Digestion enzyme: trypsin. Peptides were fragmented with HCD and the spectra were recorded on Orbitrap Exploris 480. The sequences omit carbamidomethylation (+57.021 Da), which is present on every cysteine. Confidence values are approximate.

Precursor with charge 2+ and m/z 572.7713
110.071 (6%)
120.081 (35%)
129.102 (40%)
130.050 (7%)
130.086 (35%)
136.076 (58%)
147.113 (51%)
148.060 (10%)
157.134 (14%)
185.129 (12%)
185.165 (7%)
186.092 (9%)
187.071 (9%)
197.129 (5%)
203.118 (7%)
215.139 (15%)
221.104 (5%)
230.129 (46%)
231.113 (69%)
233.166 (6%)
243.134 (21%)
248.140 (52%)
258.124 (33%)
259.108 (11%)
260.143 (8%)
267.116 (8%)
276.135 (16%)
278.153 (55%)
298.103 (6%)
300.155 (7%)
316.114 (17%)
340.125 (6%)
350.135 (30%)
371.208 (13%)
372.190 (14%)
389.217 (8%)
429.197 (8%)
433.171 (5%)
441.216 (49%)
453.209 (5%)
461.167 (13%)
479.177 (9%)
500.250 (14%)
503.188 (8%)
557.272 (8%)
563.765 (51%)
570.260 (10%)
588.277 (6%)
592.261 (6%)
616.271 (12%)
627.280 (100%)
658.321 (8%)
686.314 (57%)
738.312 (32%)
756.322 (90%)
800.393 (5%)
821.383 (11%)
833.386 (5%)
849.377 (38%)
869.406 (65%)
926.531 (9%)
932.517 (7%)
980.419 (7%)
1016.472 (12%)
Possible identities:
  QFLEGEYMK, near certain
PTMs: none
Molecular formula: C52H77N11O16S
Monoisotopic mass: 1143.5270 Da
Precursor mass error: +0.9 ppm
Intensity explained: 77%
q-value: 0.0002
Specificity: one end was not made by the enzyme
Residues the ladder does not order: none
Matched peaks: 120.081 (F immonium), 129.102 (y1-H2O), 130.086 (y1-NH3), 136.076 (Y immonium), 147.113 (y1), 187.071 (internal EG), 215.139 (internal LE-CO), 243.134 (internal LE), 248.140 (a2), 258.124 (b2-H2O), 259.108 (b2-NH3), 260.143 (y2-H2O), 276.135 (b2), 278.153 (y2), 298.103 (internal EGE-H2O), 300.155 (internal LEG), 316.114 (internal EGE), 350.135 (internal GEY), 371.208 (b3-H2O), 372.190 (b3-NH3), 389.217 (b3), 429.197 (internal LEGE), 441.216 (y3), 479.177 (internal EGEY), 500.250 (b4-H2O), 557.272 (b5-H2O), 563.765 (precursor-H2O^2), 570.260 (y4), 627.280 (y5), 686.314 (b6-H2O), 738.312 (y6-H2O), 756.322 (y6), 849.377 (b7-H2O), 869.406 (y7), 980.419 (b8-H2O), 1016.472 (y8)